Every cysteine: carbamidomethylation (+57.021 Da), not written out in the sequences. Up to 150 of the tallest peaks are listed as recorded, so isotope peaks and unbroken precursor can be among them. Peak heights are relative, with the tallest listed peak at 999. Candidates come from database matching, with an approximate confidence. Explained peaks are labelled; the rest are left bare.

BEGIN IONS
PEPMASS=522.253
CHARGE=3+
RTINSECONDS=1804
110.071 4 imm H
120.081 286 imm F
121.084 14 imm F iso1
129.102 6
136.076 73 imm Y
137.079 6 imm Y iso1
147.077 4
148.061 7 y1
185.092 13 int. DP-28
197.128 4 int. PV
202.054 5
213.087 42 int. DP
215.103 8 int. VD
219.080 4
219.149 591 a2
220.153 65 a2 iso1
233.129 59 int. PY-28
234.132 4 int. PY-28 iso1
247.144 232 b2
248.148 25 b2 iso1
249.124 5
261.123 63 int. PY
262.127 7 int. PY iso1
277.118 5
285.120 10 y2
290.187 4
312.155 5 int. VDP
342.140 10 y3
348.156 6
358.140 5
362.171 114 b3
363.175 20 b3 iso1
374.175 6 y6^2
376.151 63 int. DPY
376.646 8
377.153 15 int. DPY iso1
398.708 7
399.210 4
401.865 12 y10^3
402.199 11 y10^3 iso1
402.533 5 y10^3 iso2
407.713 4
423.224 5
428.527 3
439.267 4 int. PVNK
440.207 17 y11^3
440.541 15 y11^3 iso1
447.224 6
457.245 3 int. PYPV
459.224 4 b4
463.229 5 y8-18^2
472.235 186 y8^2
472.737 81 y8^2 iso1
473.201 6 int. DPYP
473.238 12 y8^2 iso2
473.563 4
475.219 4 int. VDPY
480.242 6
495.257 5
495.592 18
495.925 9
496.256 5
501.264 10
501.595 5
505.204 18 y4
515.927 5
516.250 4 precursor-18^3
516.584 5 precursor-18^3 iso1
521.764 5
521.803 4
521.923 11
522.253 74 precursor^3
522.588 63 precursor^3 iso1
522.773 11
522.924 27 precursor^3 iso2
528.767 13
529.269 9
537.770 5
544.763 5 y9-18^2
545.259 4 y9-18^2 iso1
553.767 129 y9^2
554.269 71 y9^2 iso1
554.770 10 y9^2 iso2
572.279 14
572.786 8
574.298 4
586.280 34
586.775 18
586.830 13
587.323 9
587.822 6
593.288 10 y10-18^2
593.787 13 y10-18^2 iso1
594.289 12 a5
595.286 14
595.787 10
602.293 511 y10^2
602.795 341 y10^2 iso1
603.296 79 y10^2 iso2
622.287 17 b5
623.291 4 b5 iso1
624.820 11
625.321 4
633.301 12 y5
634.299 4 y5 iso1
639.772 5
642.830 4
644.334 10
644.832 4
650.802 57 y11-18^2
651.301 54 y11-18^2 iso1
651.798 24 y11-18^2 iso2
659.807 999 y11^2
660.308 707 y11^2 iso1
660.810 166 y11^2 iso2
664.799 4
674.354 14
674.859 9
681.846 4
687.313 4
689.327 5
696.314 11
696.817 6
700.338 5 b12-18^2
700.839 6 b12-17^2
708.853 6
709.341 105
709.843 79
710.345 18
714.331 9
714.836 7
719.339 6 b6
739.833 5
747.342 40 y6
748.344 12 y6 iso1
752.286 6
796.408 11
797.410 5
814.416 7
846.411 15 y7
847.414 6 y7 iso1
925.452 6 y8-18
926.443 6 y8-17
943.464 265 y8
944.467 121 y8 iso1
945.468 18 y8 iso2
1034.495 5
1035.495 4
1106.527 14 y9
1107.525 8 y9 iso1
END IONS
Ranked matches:
  FVDPYPVNKYGHE 99%
Mods: none | Formula: C74H101N17O21 | Monoisotopic mass: 1563.7358 Da | Bonds covered: 11 of 12

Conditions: Sample details: run type: standard. Peptides were fragmented with HCD. Sample: chemically synthesised peptides.